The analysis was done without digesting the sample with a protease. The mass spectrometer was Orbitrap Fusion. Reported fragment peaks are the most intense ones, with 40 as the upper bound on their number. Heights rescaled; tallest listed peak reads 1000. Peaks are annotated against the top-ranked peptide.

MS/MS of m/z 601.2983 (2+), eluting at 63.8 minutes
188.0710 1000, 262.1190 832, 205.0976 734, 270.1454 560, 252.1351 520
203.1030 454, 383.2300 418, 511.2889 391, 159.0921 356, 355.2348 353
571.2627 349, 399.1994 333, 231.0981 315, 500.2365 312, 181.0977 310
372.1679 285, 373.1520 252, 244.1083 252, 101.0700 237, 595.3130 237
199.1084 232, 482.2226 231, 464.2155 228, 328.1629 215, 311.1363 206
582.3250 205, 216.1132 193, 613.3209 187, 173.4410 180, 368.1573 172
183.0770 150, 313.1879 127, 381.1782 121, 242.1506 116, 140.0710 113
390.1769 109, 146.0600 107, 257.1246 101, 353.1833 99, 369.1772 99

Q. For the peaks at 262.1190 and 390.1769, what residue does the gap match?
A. The step is 128.0579; glutamine (Q) has residue mass 128.0586 and matches it.

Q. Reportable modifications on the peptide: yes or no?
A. No, there is none to report.

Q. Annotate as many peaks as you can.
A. 205.0976 = y1 +W, 262.1190 = y2 +G, 390.1769 = y3 +Q, 231.0981 = b2 +TE, 500.2365 = b5 +PTA, 613.3209 = b6 +I, 244.1083 = y2-H2O, 372.1679 = y3-H2O, 373.1520 = y3-NH3, 482.2226 = b5-H2O, 595.3130 = b6-H2O, 203.1030 = a2, 252.1351 = int PTA-H2O, 257.1246 = int AQG, 270.1454 = int PTA, 313.1879 = int AIQ, 328.1629 = int QAQ, 383.2300 = int PTAI, 511.2889 = int PTAIQ, 582.3250 = int PTAIQA, 101.0700 = immonium Q, 159.0921 = immonium W

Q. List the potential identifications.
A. TEPTAIQAQGW
Chance of being right: 0.99
Lower-ranked matches: none found

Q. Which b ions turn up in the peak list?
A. b2, b5 and b6.

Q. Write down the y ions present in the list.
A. y1, y2 and y3.

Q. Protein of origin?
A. Probable ATP-dependent RNA helicase DDX5 (DDX5, P17844), residues 115 to 125.